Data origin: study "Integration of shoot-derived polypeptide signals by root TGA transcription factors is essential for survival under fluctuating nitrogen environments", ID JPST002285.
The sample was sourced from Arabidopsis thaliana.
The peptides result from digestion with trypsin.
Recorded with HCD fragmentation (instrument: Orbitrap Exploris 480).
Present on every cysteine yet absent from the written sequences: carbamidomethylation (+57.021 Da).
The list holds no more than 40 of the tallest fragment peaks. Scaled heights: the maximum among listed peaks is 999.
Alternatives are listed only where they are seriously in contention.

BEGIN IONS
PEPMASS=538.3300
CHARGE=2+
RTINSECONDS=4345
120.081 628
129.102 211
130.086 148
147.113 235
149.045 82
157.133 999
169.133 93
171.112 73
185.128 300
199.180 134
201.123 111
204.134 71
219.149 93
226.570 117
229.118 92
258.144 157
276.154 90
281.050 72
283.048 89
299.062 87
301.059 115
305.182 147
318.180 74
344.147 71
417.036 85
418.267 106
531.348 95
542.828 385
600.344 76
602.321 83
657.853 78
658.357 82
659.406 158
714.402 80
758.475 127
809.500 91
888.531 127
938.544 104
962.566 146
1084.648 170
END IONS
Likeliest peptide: LGFVQILTGK (confidence 99%)
Modifications: none
Formula: C51H86N12O13
Theoretical neutral mass: 1074.6437 Da
Error: +1.6 ppm
Share of listed intensity explained: 35%
Residues the ladder does not order: none
Explained peaks: 120.081 is Imm-F; 129.102 is y1-H2O; 130.086 is y1-NH3; 147.113 is y1; 171.112 is b2; 204.134 is y2; 305.182 is y3; 318.180 is b3; 418.267 is y4; 531.348 is y5; 659.406 is y6; 758.475 is y7; 962.566 is y9